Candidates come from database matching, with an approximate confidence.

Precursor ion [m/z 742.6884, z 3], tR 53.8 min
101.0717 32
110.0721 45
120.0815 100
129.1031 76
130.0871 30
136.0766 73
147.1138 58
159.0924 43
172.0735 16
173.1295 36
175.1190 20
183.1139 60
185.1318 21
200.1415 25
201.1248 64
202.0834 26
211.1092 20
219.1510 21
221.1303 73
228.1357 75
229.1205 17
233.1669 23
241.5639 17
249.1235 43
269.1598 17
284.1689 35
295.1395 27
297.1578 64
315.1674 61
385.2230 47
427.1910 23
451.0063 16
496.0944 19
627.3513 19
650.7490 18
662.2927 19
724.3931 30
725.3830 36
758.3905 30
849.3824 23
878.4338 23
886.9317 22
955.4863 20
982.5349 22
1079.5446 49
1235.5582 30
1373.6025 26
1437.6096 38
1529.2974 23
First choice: INSITFLDSSENM[+15.9949]MEITHK
Confidence: 95%
Molecular formula: C94H152N24O34S2; Calculated mass: 2225.0344 Da; Precursor error: +4.0 ppm; Bonds covered: 10 of 18; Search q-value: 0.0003; Measured neutral mass: 2225.043 Da; Order taken from the database: I1-N2, I4-T5, F6-L7, D8-S9, S10-M13, E15-I16
Matched peaks:
- 110.0721: immonium H
- 120.0815: immonium F
- 129.1031: y1-H2O
- 130.0871: y1-NH3
- 147.1138: y1
- 200.1415: a2
- 211.1092: b2-NH3
- 228.1357: b2
- 284.1689: y2
- 297.1578: b3-H2O
- 315.1674: b3
- 385.2230: y3
- 627.3513: y5
- 758.3905: y6
- 849.3824: y14^2
- 1235.5582: y10
- 1373.6025: y12-CH4SO
- 1437.6096: y12

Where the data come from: Sampled organism(s): Saccharomyces cerevisiae. Percoll-gradient purified mitochondria from YPGlyA-grown cells, guanidine lysis, acetone precipitation, tryptic digestion; Evosep One with Orbitrap Exploris 480, DDA positive mode; searches include phosphoadenosine (HKSTY) and phosphorylation variable modifications. Recorded for this sample: material: mitochondria; genotype: fmp40 deletion; method: Orbitrap Exploris 480, DDA positive mode. Proteolysis: trypsin. Method used for fragmentation: HCD.